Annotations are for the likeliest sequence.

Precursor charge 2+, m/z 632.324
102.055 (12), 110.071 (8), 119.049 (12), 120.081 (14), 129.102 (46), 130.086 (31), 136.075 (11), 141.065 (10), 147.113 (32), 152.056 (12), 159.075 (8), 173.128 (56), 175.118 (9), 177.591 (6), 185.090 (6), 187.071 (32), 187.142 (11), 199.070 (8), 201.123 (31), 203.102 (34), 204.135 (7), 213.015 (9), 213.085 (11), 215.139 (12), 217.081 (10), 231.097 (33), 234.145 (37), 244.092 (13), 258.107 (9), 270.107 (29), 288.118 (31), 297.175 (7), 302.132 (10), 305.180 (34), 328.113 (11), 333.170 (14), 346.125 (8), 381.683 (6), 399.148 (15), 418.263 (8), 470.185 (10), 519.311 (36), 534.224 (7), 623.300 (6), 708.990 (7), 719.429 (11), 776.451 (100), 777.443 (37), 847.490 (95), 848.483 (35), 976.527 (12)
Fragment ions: y1 +K (147.11), y2 +S (234.15), y3 +A (305.18), y4 +L (418.26), y5 +T (519.31), y7 +SI (719.43), y8 +G (776.45), y9 +A (847.49), y10 +E (976.53), b2 +AD (187.07), b3 +T (288.12), y1-H2O (129.10), y1-NH3 (130.09), b3-H2O (270.11), b4-H2O (399.15), b5-H2O (470.19), a2 (159.08), int(SI-CO) (173.13), int(IT-CO) (187.14), int(DT-H2O) (199.07), int(SI) (201.12), int(TE-CO) (203.10), int(TE-H2O) (213.09), int(IT) (215.14), int(DT) (217.08), int(TE) (231.10), int(EAG) (258.11), int(TEA) (302.13), int(DTE-H2O) (328.11), int(DTE) (346.13), E immonium (102.06)
Possible identities: {"ADTEAGSITLASK": "99%"}
Mods: none | Elemental formula: C52H90N14O22 | Bond coverage: 10 of 12 | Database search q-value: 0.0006 | Neutral mass: 1262.633 Da | Stretches of unproven order: A1-D2, S7-I8

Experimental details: Species listed for the study: Dictyostelium discoideum and Salmonella enterica subsp. enterica serovar Typhimurium str. 14028S. Proteins were cut into peptides with trypsin. These are HCD spectra acquired on Q Exactive.